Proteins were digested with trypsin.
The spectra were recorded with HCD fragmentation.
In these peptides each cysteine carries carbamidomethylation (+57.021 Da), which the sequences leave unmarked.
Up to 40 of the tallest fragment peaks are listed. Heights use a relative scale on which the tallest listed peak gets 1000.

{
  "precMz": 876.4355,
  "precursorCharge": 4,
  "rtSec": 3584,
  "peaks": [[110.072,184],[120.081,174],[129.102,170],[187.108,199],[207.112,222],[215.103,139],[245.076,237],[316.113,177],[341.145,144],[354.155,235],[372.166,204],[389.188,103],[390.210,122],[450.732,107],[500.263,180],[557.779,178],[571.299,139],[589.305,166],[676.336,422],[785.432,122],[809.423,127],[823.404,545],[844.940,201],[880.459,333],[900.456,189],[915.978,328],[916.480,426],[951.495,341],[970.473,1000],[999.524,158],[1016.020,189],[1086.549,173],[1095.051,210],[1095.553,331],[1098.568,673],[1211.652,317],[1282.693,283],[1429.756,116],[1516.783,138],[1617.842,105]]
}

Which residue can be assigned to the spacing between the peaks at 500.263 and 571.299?
Observed 71.036, residue mass 71.037, matched to alanine (A).

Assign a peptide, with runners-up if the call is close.
SFHKATLDVDEAGTEAAAATSFAIKFFSAQTNR
Match confidence: very high

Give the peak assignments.
110.072  H immonium
120.081  F immonium
187.108  int DV-CO
207.112  a2
215.103  int DV
245.076  int DE
316.113  int DEA
354.155  b3-H2O
372.166  b3
390.210  y3
450.732  b8++
500.263  b4
557.779  b10++
571.299  b5
589.305  y5
676.336  y6
785.432  b7
809.423  y14++
823.404  y7
844.940  y15++
880.459  y16++
900.456  b8
915.978  y17++
916.480  y17++ isotope
951.495  y18++
970.473  y8
999.524  b9
1016.020  y19++
1095.051  y21++
1095.553  y21++ isotope
1098.568  y9
1211.652  y10
1282.693  y11
1429.756  y12
1516.783  y13
1617.842  y14